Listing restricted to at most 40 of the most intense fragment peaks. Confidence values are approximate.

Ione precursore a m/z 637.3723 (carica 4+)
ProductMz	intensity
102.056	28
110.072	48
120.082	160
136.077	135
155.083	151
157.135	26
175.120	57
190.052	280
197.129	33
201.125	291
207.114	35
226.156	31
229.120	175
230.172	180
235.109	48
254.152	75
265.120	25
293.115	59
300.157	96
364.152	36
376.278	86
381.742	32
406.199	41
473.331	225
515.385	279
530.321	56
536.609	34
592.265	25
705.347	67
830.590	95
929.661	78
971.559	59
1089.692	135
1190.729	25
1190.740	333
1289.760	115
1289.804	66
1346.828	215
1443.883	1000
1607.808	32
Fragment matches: 376.278 y1 | 473.331 y2 | 830.590 y3 | 929.661 y4 | 1089.692 y5 | 1190.729 y6 | 1289.804 y7 | 1346.828 y8 | 1443.883 y9 | 229.120 b2 | 300.157 b3 | 592.265 b5 | 705.347 b6 | 201.125 a2 | 155.083 internal-PG | 207.114 internal-AY-CO | 235.109 internal-AY | 254.152 internal-PGV | 265.120 internal-YE-CO | 293.115 internal-YE | 364.152 internal-AYE | 406.199 internal-YEL | 102.056 imm. E | 136.077 imm. Y | 230.172 whole tag
Leading candidate: DLAYELITAIPGVTC(+57.02)VK(+229.16)PK(+229.16) (0.99)
Modifications: carbamidomethylation on C15, a TMT 6/10/11-plex tag on K17 and a TMT 6/10/11-plex tag on K19
Formula: C111[13C]8H198N24[15N]2O32S
Theoretical neutral mass: 2545.4595 Da
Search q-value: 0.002
Precursor neutral mass: 2545.460 Da

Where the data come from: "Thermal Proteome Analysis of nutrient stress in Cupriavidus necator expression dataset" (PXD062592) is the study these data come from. Species: Cupriavidus necator H16. Sample details: strain: H16; material: cells. Proteolytic enzyme: trypsin. Spectra were acquired on Q Exactive. Fragments with a clear isotope pattern were recalculated as singly charged ions.